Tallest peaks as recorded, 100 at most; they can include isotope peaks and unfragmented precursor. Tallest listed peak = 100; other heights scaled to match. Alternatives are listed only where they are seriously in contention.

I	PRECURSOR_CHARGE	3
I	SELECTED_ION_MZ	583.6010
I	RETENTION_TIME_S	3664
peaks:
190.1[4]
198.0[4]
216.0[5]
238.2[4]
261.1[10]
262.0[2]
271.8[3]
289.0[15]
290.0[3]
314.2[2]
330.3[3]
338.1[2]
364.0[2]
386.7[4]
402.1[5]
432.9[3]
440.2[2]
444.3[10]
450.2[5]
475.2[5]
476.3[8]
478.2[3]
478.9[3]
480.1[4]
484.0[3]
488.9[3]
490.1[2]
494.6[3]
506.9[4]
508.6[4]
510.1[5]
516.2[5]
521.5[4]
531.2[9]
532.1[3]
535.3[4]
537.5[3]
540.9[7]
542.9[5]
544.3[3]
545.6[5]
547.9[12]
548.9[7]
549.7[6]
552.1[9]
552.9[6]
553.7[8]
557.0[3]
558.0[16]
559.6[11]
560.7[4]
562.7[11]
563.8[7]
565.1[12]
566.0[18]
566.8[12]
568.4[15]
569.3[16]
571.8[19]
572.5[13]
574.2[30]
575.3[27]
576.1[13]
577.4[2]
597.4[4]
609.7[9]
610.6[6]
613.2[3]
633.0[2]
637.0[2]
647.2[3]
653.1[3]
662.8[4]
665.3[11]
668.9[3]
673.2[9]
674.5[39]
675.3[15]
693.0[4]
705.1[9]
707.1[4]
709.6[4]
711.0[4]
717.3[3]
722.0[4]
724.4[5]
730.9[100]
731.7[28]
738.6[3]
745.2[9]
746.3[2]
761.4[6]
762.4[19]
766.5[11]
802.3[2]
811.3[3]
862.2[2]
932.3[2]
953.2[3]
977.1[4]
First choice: [+57.0215]-C[+57.0215]ALEDTDDVVVHYR 0.90
Modifications: carbamidomethylation on the N-terminus and carbamidomethylation on C1 | Theoretical neutral mass: 1747.7835 Da | Explained intensity: 35% | Bonds covered: 9 of 13 | Precursor neutral mass: 1747.781 Da | Stretches of unproven order: T6-D7, D8-V9, H12-R14
Fragment matches: y3 = 475.2; y4 = 574.2; y5 = 673.2; y7++ = 444.3; y9++ = 552.1; y10++ = 609.7; y11++ = 674.5; y12++ = 730.9; y13++ = 766.5; b2 = 289.0; b3 = 402.1; b4 = 531.2; b7 = 862.2; y11-H2O++ = 665.3; a1 = 190.1; a2 = 261.1; b4 13C = 532.1

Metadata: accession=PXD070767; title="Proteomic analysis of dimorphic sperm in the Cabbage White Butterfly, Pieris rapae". Sampled organism(s): Pieris rapae rapae. Sample details: health: wild-caught adult male. The sample was digested using trypsin. Instrument = Orbitrap Fusion Lumos; fragmentation = CID. Fragment tolerance: 0.5 m/z.